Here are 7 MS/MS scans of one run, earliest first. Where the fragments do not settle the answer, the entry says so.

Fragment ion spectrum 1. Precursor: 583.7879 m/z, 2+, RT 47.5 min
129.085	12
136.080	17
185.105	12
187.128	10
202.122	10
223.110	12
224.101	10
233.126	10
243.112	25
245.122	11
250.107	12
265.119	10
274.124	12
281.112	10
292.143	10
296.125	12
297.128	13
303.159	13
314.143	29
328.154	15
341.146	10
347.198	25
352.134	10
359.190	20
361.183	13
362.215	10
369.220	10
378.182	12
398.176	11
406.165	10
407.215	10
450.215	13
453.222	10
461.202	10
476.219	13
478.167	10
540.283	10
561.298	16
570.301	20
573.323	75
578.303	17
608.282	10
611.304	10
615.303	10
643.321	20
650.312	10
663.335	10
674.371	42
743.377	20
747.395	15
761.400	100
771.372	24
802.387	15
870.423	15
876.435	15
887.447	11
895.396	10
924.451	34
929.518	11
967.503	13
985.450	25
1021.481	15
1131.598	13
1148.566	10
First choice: GANYSTPESLK, moderate
Matched peaks:
129.085	12	unassigned
136.080	17	unassigned
185.105	12	unassigned
187.128	10	unassigned
202.122	10	unassigned
223.110	12	unassigned
224.101	10	unassigned
233.126	10	unassigned
243.112	25	b3
245.122	11	unassigned
250.107	12	unassigned
265.119	10	unassigned
274.124	12	unassigned
281.112	10	unassigned
292.143	10	unassigned
296.125	12	unassigned
297.128	13	unassigned
303.159	13	unassigned
314.143	29	unassigned
328.154	15	unassigned
341.146	10	unassigned
347.198	25	unassigned
352.134	10	unassigned
359.190	20	unassigned
361.183	13	unassigned
362.215	10	unassigned
369.220	10	unassigned
378.182	12	unassigned
398.176	11	unassigned
406.165	10	b4
407.215	10	unassigned
450.215	13	unassigned
453.222	10	unassigned
461.202	10	unassigned
476.219	13	unassigned
478.167	10	unassigned
540.283	10	unassigned
561.298	16	unassigned
570.301	20	unassigned
573.323	75	y5
578.303	17	unassigned
608.282	10	unassigned
611.304	10	unassigned
615.303	10	unassigned
643.321	20	unassigned
650.312	10	unassigned
663.335	10	unassigned
674.371	42	y6
743.377	20	unassigned
747.395	15	unassigned
761.400	100	y7
771.372	24	unassigned
802.387	15	unassigned
870.423	15	unassigned
876.435	15	unassigned
887.447	11	unassigned
895.396	10	unassigned
924.451	34	y8
929.518	11	unassigned
967.503	13	unassigned
985.450	25	unassigned
1021.481	15	y9-NH3
1131.598	13	unassigned
1148.566	10	unassigned

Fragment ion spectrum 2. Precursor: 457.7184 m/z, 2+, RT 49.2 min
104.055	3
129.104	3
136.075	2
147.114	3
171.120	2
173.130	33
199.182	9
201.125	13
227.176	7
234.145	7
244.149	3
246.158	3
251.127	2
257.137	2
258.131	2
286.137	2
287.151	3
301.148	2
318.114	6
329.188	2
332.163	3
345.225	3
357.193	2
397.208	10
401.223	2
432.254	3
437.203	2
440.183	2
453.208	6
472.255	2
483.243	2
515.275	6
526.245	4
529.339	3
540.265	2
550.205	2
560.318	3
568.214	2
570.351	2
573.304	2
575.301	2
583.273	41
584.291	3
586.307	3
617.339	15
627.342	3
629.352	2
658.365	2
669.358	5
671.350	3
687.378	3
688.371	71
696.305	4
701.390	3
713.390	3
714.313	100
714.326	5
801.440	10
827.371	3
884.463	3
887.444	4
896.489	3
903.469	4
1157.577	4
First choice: SLMGEYSK, high
Explained intensity: 49%
Matched peaks:
104.055	3	imm. M
129.104	3	y1-H2O
136.075	2	imm. Y
147.114	3	y1
171.120	2	unassigned
173.130	33	a2
199.182	9	unassigned
201.125	13	b2
227.176	7	unassigned
234.145	7	y2
244.149	3	unassigned
246.158	3	unassigned
251.127	2	unassigned
257.137	2	unassigned
258.131	2	unassigned
286.137	2	unassigned
287.151	3	unassigned
301.148	2	unassigned
318.114	6	internal-MGE
329.188	2	unassigned
332.163	3	b3
345.225	3	unassigned
357.193	2	unassigned
397.208	10	y3
401.223	2	unassigned
432.254	3	unassigned
437.203	2	unassigned
440.183	2	unassigned
453.208	6	unassigned
472.255	2	unassigned
483.243	2	unassigned
515.275	6	unassigned
526.245	4	y4
529.339	3	unassigned
540.265	2	unassigned
550.205	2	unassigned
560.318	3	unassigned
568.214	2	unassigned
570.351	2	unassigned
573.304	2	unassigned
575.301	2	unassigned
583.273	41	y5
584.291	3	unassigned
586.307	3	unassigned
617.339	15	unassigned
627.342	3	unassigned
629.352	2	unassigned
658.365	2	unassigned
669.358	5	unassigned
671.350	3	unassigned
687.378	3	unassigned
688.371	71	unassigned
696.305	4	y6-H2O
701.390	3	unassigned
713.390	3	unassigned
714.313	100	y6
714.326	5	unassigned
801.440	10	unassigned
827.371	3	unassigned
884.463	3	unassigned
887.444	4	unassigned
896.489	3	unassigned
903.469	4	unassigned
1157.577	4	unassigned

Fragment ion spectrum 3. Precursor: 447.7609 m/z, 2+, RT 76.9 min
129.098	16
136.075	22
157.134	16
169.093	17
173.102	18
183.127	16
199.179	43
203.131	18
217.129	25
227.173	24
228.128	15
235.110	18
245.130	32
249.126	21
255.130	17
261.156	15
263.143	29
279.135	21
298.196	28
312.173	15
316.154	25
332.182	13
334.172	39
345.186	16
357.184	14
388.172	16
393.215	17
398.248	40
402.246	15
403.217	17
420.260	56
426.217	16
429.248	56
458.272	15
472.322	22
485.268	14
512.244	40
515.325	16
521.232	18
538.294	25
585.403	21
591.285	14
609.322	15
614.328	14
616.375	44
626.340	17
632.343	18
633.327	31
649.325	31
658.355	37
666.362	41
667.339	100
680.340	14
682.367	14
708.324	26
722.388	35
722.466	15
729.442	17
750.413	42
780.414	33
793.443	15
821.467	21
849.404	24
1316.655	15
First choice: not identified

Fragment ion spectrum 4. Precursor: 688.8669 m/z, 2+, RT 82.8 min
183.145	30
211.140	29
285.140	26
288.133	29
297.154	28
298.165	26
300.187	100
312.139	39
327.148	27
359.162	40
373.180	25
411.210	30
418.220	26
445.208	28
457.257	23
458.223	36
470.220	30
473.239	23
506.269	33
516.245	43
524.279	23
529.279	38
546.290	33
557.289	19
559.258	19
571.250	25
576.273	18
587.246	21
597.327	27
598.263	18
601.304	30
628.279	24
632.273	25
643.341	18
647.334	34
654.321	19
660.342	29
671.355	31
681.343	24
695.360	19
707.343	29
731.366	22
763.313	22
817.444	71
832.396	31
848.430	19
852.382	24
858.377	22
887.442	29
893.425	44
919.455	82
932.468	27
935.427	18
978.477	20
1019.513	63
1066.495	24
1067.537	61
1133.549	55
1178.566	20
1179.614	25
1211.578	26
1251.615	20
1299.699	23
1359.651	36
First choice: unidentified

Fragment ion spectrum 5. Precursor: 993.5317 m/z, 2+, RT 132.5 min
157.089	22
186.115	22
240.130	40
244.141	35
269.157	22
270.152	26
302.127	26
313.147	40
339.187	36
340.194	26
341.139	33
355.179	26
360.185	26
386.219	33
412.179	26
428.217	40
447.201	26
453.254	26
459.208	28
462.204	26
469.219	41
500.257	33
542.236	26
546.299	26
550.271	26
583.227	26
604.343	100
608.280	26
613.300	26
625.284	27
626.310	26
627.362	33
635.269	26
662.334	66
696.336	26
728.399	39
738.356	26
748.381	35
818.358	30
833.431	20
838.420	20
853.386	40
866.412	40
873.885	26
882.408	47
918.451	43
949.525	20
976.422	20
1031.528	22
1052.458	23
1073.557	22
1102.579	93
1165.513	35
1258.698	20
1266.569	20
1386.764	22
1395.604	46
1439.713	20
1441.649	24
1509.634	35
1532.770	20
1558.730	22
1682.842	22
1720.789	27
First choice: AGSGLLTQGVPSSAGVPAAFAK, low
Matched peaks:
157.089	22	unassigned
186.115	22	unassigned
240.130	40	unassigned
244.141	35	unassigned
269.157	22	unassigned
270.152	26	unassigned
302.127	26	unassigned
313.147	40	unassigned
339.187	36	unassigned
340.194	26	unassigned
341.139	33	unassigned
355.179	26	unassigned
360.185	26	unassigned
386.219	33	unassigned
412.179	26	unassigned
428.217	40	unassigned
447.201	26	unassigned
453.254	26	unassigned
459.208	28	unassigned
462.204	26	unassigned
469.219	41	unassigned
500.257	33	unassigned
542.236	26	unassigned
546.299	26	unassigned
550.271	26	unassigned
583.227	26	unassigned
604.343	100	y6
608.280	26	unassigned
613.300	26	unassigned
625.284	27	unassigned
626.310	26	unassigned
627.362	33	unassigned
635.269	26	unassigned
662.334	66	unassigned
696.336	26	unassigned
728.399	39	b8
738.356	26	unassigned
748.381	35	unassigned
818.358	30	unassigned
833.431	20	unassigned
838.420	20	unassigned
853.386	40	unassigned
866.412	40	unassigned
873.885	26	unassigned
882.408	47	unassigned
918.451	43	unassigned
949.525	20	y21-NH3 2+
976.422	20	unassigned
1031.528	22	unassigned
1052.458	23	unassigned
1073.557	22	unassigned
1102.579	93	y12
1165.513	35	unassigned
1258.698	20	y14
1266.569	20	unassigned
1386.764	22	y15
1395.604	46	unassigned
1439.713	20	unassigned
1441.649	24	unassigned
1509.634	35	unassigned
1532.770	20	unassigned
1558.730	22	unassigned
1682.842	22	unassigned
1720.789	27	unassigned

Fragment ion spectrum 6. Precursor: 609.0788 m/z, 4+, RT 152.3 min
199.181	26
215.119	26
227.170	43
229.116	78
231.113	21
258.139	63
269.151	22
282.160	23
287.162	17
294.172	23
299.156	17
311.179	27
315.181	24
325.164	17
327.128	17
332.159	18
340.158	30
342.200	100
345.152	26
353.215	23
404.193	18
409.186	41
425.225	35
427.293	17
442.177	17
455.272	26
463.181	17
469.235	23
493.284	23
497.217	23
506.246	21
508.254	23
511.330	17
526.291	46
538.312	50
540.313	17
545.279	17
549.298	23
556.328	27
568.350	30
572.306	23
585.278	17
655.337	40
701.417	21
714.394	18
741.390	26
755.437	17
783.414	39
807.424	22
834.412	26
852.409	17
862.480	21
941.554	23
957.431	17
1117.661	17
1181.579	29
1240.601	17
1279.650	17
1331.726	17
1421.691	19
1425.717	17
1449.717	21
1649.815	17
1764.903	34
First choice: LIDLLTPGNANASEQLKEHIEK, high
Explained intensity: 22%
Matched peaks:
199.181	26	a2
215.119	26	unassigned
227.170	43	b2
229.116	78	unassigned
231.113	21	unassigned
258.139	63	y2-H2O
269.151	22	unassigned
282.160	23	unassigned
287.162	17	unassigned
294.172	23	unassigned
299.156	17	unassigned
311.179	27	unassigned
315.181	24	unassigned
325.164	17	unassigned
327.128	17	unassigned
332.159	18	unassigned
340.158	30	unassigned
342.200	100	b3
345.152	26	unassigned
353.215	23	unassigned
404.193	18	unassigned
409.186	41	unassigned
425.225	35	unassigned
427.293	17	unassigned
442.177	17	unassigned
455.272	26	unassigned
463.181	17	unassigned
469.235	23	unassigned
493.284	23	unassigned
497.217	23	unassigned
506.246	21	unassigned
508.254	23	unassigned
511.330	17	unassigned
526.291	46	y4
538.312	50	unassigned
540.313	17	unassigned
545.279	17	unassigned
549.298	23	unassigned
556.328	27	unassigned
568.350	30	unassigned
572.306	23	unassigned
585.278	17	unassigned
655.337	40	y5
701.417	21	unassigned
714.394	18	unassigned
741.390	26	unassigned
755.437	17	unassigned
783.414	39	unassigned
807.424	22	unassigned
834.412	26	y15 2+
852.409	17	unassigned
862.480	21	unassigned
941.554	23	unassigned
957.431	17	unassigned
1117.661	17	unassigned
1181.579	29	unassigned
1240.601	17	unassigned
1279.650	17	unassigned
1331.726	17	unassigned
1421.691	19	unassigned
1425.717	17	y12
1449.717	21	unassigned
1649.815	17	y15-H2O
1764.903	34	unassigned

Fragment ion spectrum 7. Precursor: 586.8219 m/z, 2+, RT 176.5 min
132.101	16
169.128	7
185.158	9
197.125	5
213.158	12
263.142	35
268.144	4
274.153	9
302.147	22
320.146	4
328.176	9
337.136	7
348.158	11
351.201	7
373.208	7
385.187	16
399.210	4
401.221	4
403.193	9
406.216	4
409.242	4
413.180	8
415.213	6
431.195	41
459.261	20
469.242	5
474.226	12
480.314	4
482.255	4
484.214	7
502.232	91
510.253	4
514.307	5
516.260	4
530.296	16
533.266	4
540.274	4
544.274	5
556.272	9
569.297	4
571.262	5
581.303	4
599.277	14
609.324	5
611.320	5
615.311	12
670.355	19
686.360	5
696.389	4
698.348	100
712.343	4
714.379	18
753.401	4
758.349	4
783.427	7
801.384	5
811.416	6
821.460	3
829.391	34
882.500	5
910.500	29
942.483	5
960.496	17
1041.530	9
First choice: no peptide assigned

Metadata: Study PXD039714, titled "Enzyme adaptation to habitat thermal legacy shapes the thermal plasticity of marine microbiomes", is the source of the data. Sediment microbial proteins extracted, stacking SDS-PAGE gel, in-gel trypsin digestion, C18 StageTip desalting, nanoLC C18 (75 µm x 15 cm) on TripleTOF 5600, searched against site metagenomes. Sample details: organism: marine sediment microbial community; material: marine sediment proteome. The sample was digested using trypsin. Instrument for these spectra: TripleTOF 5600.